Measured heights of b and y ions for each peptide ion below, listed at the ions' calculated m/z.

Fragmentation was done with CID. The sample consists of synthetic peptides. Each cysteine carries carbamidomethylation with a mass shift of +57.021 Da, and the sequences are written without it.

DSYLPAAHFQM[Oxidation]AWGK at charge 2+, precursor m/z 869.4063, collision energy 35
366.130	13	b3
390.214	6	y3
428.203	1	b8^2+
442.210	1	y7^2+
461.251	4	y4
479.214	8	b4
501.738	1	b9^2+
510.740	2	y8^2+
546.258	4	y9^2+
576.266	1	b5
581.777	1	y10^2+
608.286	4	y5
630.303	100	y11^2+
639.285	1	b11^2+
647.304	1	b6
674.803	1	b12^2+
686.845	23	y12^2+
718.341	16	b7
736.345	7	y6
767.843	2	b13^2+
768.377	9	y13^2+
796.354	3	b14^2+
811.893	44	y14^2+
855.400	9	b8
883.413	11	y7
1002.468	7	b9
1020.472	26	y8
1091.509	11	y9
1130.526	5	b10
1162.546	6	y10
1259.599	88	y11
1277.562	5	b11
1348.599	9	b12
1372.683	2	y12
1534.678	10	b13
1535.746	7	y13
1591.700	3	b14
1622.778	1	y14

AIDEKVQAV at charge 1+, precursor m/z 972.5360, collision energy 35
300.155	1	b3
317.182	1	y3
416.250	1	y4
429.198	14	b4
544.345	4	y5
557.293	17	b5
656.361	66	b6
673.388	19	y6
784.420	56	b7
788.415	7	y7
855.457	100	b8
901.499	3	y8

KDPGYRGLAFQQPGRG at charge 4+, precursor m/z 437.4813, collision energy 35
145.085	1	y3^2+
171.095	1	b3^2+
193.611	13	y4^2+
232.140	1	y2
244.129	1	b2
257.640	4	y5^2+
258.801	1	b7^3+
281.137	1	b5^2+
289.162	5	y3
296.496	1	b8^3+
320.175	1	b9^3+
321.670	3	y6^2+
359.188	1	b6^2+
369.198	7	b10^3+
386.215	96	y4
395.204	1	y7^2+
396.220	1	y11^3+
398.203	1	b4
411.884	98	b11^3+
444.240	6	b8^2+
450.574	1	y12^3+
454.570	100	b12^3+
469.581	1	y13^3+
479.759	40	b9^2+
486.921	1	b13^3+
487.264	1	y9^2+
501.932	4	y14^3+
514.273	23	y5
540.274	1	y15^3+
553.293	51	b10^2+
557.962	1	b15^3+
593.826	1	y11^2+
617.322	52	b11^2+
642.332	1	y6
675.357	1	y12^2+
681.352	15	b12^2+
717.368	1	b6
729.878	1	b13^2+
752.394	1	y14^2+
758.389	1	b14^2+
774.389	1	b7
789.400	1	y7
836.439	1	b15^2+
887.473	1	b8
1105.579	1	b10
1233.637	1	b11

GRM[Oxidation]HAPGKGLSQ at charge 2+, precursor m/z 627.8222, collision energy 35
214.130	2	b2
234.108	7	y2
333.661	1	b6^2+
347.193	1	y3
361.165	2	b3
362.171	1	b7^2+
379.214	1	y8^2+
404.214	6	y4
426.219	21	b8^2+
454.730	7	b9^2+
498.224	21	b4
511.272	40	b10^2+
521.261	1	y10^2+
532.309	8	y5
554.788	57	b11^2+
569.261	99	b5
589.330	6	y6
599.311	1	y11^2+
666.314	3	b6
686.383	100	y7
723.336	4	b7
757.420	20	y8
851.430	27	b8
894.479	4	y9
908.452	4	b9
1021.536	7	b10
1041.515	4	y10
1108.568	5	b11

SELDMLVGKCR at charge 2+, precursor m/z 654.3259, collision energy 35
175.119	1	y1
217.082	12	b2
310.171	2	y5^2+
330.166	4	b3
335.150	13	y2
366.713	2	y6^2+
432.233	21	y7^2+
445.193	17	b4
463.245	11	y3
487.255	1	b9^2+
489.747	10	y8^2+
520.266	100	y4
546.289	64	y9^2+
567.270	1	b10^2+
576.233	9	b5
610.810	7	y10^2+
619.334	71	y5
689.317	12	b6
732.419	45	y6
788.386	9	b7
845.407	3	b8
863.459	35	y7
973.502	1	b9
978.486	25	y8
1091.570	10	y9
1133.533	4	b10
1220.613	1	y10

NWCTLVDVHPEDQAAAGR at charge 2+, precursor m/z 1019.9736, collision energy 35
301.130	1	b2
303.178	1	y3
374.215	1	y4
445.252	2	y5
461.160	4	b3
526.249	1	y10^2+
562.208	2	b4
563.261	1	b9^2+
573.310	19	y6
575.784	1	y11^2+
611.787	1	b10^2+
633.297	2	y12^2+
675.292	6	b5
676.309	2	b11^2+
682.831	1	y13^2+
688.337	7	y7
739.373	4	y14^2+
774.360	7	b6
789.897	4	y15^2+
817.380	3	y8
868.888	1	b15^2+
869.912	14	y16^2+
889.387	11	b7
904.407	1	b16^2+
914.433	100	y9
962.952	6	y17^2+
988.456	8	b8
1051.492	65	y10
1125.515	42	b9
1150.560	48	y11
1222.567	1	b10
1265.587	41	y12
1351.610	3	b11
1364.655	20	y13
1466.637	13	b12
1477.739	6	y14
1578.787	5	y15
1594.695	2	b13
1665.733	2	b14
1736.770	2	b15
1738.818	2	y16
1807.807	3	b16
1864.828	1	b17